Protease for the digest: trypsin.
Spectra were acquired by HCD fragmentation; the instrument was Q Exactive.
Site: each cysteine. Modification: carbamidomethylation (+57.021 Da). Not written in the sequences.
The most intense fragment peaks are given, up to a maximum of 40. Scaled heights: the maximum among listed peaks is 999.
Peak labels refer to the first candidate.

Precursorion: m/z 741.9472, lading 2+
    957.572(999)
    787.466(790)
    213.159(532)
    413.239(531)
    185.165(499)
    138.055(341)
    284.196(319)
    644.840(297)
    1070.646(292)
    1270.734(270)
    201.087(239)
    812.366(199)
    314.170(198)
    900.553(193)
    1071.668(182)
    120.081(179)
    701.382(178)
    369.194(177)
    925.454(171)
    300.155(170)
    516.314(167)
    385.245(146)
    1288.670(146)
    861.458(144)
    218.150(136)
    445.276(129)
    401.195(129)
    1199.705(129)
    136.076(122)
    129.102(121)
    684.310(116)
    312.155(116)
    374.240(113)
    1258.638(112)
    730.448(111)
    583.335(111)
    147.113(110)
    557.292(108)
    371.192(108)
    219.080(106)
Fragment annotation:
- y1 +K, 147.11
- y2 +A, 218.15
- y4 +GV, 374.24
- y5 +A, 445.28
- y6 +A, 516.31
- y8 +TI, 730.45
- y9 +G, 787.47
- y10 +I, 900.55
- y11 +G, 957.57
- y12 +I, 1070.65
- y13 +E, 1199.71
- y14 +A, 1270.73
- b2 +LV, 213.16
- b3 +A, 284.20
- b4 +E, 413.24
- y1-H2O, 129.10
- a2, 185.17
- a4, 385.25
- int AE, 201.09
- int VAE, 300.16
- int AEI, 314.17
- int AEIG, 371.19
Peptide candidates: {"LVAEIGIGTIAAGVAK": "confident"}
Modifications: none; Elemental formula: C67H119N17O20; Precursor mass error: -1.3 ppm; Backbone bonds with an ion: 12 of 15; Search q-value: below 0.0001